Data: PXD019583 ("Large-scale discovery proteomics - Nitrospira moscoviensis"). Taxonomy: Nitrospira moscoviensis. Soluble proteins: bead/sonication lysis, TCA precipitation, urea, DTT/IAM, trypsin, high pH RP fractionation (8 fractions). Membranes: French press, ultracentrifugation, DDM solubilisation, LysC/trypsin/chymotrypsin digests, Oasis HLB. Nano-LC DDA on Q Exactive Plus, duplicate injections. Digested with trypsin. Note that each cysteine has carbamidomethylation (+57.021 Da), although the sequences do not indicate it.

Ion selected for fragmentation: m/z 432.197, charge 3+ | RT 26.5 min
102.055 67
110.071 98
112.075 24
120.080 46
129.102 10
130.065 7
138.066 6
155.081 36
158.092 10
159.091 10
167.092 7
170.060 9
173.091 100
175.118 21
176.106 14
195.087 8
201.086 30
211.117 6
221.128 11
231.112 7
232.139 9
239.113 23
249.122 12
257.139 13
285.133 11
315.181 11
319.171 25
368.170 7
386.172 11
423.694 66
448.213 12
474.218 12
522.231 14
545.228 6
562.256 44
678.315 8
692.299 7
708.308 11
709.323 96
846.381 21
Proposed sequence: AEFTHFNESGR (99%)
Modifications: none
Chemical formula: C56H79N17O19
Calculated monoisotopic mass: 1293.5738 Da
Explained intensity: 80%
From protein: Cyclic pyranopterin monophosphate synthase (moaC, A0A0K2GAF4)
Order not fixed by the main ion series: A1-E2
Peak labels:
m/z 175.118: y(1)
m/z 232.139: y(2)
m/z 319.171: y(3)
m/z 448.213: y(4)
m/z 562.256: y(5)
m/z 709.323: y(6)
m/z 846.381: y(7)
m/z 423.694: y(7)^2
m/z 474.218: y(8)^2
m/z 201.086: b(2)
m/z 158.092: y(1)-17
m/z 545.228: y(5)-17
m/z 692.299: y(6)-17
m/z 173.091: a(2)
m/z 211.117: internal-TH-28
m/z 221.128: internal-FT-28
m/z 231.112: internal-FT-18
m/z 239.113: internal-TH
m/z 249.122: internal-FT
m/z 257.139: internal-HF-28
m/z 285.133: internal-HF
m/z 102.055: immonium E
m/z 110.071: immonium H
m/z 120.080: immonium F